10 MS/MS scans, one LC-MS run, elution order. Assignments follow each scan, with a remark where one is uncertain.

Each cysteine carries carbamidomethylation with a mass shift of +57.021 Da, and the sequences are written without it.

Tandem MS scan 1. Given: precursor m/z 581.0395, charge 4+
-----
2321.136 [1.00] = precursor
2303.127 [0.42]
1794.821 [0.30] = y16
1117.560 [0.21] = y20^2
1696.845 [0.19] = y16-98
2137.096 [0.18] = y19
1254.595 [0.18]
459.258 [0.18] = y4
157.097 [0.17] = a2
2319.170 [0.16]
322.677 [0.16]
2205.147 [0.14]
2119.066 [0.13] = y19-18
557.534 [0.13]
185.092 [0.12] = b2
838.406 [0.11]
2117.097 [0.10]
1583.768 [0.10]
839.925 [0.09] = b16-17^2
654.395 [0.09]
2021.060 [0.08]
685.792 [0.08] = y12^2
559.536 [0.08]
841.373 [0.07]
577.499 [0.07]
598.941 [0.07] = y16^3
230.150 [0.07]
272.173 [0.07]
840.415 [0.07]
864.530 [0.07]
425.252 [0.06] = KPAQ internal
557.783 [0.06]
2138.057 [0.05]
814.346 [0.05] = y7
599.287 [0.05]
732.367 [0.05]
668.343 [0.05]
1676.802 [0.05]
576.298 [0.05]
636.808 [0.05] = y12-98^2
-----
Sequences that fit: {"SPLTKPAQKPDTDKTSS(+79.97)PTNK": 0.60, "SPLTKPAQKPDTDKTS(+79.97)SPTNK": 0.15, "SPLTKPAQKPDTDKT(+79.97)SSPTNK": 0.10}

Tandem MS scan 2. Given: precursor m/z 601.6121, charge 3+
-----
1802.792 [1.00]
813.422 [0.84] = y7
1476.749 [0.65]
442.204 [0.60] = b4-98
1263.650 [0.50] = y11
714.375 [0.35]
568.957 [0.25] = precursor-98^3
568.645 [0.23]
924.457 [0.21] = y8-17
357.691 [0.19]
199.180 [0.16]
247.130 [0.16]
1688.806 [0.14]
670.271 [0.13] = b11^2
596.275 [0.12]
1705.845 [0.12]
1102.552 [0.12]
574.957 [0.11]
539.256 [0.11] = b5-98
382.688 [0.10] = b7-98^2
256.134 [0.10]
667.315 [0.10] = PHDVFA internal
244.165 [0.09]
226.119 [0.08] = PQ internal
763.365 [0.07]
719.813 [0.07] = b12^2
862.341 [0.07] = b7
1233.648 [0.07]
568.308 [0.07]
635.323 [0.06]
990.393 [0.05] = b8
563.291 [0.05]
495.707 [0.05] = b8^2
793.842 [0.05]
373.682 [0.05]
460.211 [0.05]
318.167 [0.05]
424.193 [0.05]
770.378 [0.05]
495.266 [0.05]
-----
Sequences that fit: {"RESS(+79.97)PPQQPHDVFAK": 0.75, "RES(+79.97)SPPQQPHDVFAK": 0.15}

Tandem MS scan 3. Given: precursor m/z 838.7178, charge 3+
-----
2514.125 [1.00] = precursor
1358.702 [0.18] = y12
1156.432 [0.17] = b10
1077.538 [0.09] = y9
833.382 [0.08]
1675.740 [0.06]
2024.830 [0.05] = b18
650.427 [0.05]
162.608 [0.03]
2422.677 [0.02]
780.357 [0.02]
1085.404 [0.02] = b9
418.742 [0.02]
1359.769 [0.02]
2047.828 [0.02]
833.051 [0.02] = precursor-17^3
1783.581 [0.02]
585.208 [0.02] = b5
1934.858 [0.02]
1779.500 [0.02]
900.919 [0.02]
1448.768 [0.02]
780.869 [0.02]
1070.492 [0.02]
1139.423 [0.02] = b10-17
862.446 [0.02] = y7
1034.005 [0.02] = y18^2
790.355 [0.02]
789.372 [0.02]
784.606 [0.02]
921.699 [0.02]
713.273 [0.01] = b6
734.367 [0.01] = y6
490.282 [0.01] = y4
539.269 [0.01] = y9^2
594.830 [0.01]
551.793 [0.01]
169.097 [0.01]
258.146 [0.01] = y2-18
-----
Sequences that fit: {"DACTHQNEEAPALSQKEDITEK": 0.90}

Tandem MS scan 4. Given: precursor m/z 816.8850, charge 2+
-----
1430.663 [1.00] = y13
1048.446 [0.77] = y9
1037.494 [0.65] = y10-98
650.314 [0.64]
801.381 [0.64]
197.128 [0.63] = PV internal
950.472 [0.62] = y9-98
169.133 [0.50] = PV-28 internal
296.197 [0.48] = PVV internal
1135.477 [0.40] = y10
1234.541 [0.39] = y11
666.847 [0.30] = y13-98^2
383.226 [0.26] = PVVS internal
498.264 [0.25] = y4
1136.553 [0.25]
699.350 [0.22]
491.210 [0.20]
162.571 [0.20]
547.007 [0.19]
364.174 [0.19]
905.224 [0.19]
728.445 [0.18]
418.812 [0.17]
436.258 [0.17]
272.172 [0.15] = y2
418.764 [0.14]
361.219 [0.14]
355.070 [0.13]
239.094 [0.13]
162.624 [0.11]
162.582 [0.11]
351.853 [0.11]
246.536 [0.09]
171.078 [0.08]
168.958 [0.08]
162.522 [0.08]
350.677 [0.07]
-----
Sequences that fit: {"TTPVVSPSQAS(+79.97)PEPR": 0.85}

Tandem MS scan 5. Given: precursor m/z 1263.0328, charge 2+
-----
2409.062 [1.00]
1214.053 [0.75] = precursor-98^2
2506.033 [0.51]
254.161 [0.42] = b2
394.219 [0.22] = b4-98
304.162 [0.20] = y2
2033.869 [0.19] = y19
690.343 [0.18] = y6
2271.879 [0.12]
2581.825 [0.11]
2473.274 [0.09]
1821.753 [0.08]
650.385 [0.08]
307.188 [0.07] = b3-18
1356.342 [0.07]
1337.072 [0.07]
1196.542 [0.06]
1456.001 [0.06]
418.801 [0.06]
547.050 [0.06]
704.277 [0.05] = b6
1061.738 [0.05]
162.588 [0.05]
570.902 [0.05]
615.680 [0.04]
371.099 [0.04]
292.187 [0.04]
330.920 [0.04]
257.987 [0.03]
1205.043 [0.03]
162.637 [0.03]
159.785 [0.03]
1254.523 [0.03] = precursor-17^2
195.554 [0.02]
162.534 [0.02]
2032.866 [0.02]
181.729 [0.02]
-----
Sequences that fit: {"RPAS(+79.97)PDESGAAQWESADLGTDER": 0.60}

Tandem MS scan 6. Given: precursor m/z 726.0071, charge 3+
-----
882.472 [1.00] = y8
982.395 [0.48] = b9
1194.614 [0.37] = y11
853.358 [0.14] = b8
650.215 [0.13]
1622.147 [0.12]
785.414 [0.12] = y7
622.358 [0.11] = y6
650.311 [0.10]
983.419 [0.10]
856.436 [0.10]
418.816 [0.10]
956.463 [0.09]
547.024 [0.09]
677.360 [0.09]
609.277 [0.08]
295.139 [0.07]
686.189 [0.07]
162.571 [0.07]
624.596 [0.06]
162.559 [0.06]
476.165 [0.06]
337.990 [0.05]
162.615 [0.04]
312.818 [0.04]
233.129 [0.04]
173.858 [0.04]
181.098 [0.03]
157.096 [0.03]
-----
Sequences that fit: {"SRSGS(+79.97)GLQEPSQPYGISAFK": 0.35, "SRS(+79.97)GSGLQEPSQPYGISAFK": 0.30, "S(+79.97)RSGSGLQEPSQPYGISAFK": 0.25}

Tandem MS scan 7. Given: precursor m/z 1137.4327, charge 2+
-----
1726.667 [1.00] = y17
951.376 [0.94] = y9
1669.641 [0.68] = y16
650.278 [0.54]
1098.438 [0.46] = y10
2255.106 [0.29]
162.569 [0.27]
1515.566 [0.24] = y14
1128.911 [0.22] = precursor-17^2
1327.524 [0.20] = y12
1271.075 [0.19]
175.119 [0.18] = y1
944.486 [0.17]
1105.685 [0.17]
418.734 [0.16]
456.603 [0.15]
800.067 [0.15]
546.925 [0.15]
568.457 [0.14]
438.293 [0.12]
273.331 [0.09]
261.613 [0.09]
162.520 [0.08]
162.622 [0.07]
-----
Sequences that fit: {"GGMGNMGPGGMDNFGGGMNNMDR": 0.90}

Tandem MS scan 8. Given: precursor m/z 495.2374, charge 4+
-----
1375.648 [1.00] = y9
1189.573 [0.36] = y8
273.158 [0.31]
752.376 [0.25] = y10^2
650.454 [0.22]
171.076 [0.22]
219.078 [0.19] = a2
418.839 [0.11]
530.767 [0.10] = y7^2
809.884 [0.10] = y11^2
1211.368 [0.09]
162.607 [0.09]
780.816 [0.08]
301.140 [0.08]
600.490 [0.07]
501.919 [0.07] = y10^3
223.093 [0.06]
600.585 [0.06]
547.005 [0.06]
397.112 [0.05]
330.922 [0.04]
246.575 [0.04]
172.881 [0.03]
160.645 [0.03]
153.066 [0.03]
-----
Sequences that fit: {"DMIDKWEDRWEWLR": 0.90}

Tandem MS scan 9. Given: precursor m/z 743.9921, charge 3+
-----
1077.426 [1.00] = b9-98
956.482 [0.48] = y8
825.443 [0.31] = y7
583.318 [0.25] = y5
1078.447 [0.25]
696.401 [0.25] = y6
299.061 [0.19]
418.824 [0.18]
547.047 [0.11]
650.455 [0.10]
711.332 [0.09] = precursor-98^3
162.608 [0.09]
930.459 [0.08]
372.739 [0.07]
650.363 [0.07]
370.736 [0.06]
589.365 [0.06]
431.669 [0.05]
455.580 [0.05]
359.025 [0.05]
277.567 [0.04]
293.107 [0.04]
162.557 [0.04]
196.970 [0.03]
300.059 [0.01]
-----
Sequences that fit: {"(+42.01)-S(+79.97)EKDTETFDVMELAEHVK": 0.45, "(+42.01)-SEKDTET(+79.97)FDVMELAEHVK": 0.25, "(+42.01)-SEKDT(+79.97)ETFDVMELAEHVK": 0.15}

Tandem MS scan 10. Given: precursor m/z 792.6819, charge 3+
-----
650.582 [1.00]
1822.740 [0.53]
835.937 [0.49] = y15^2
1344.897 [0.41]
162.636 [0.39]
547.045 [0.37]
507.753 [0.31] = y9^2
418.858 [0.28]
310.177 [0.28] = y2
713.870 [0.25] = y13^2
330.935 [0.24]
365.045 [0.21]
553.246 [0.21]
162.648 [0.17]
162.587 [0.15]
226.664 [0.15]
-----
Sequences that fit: {"IS(+79.97)S(+79.97)GSNPFLDIAHDPNAAVYK": 0.25, "IS(+79.97)SGS(+79.97)NPFLDIAHDPNAAVYK": 0.20, "ISS(+79.97)GS(+79.97)NPFLDIAHDPNAAVYK": 0.15}

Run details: The specimen is from Carassius carassius. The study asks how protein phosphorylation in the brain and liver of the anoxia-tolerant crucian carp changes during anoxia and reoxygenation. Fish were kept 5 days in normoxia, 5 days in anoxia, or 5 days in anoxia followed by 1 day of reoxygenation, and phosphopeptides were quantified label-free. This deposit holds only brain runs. Sample conditions: material: brain; extract: phosphopeptides (TiO2 enrichment). Peptides were generated by digestion with trypsin. The mass spectrometer was Q Exactive.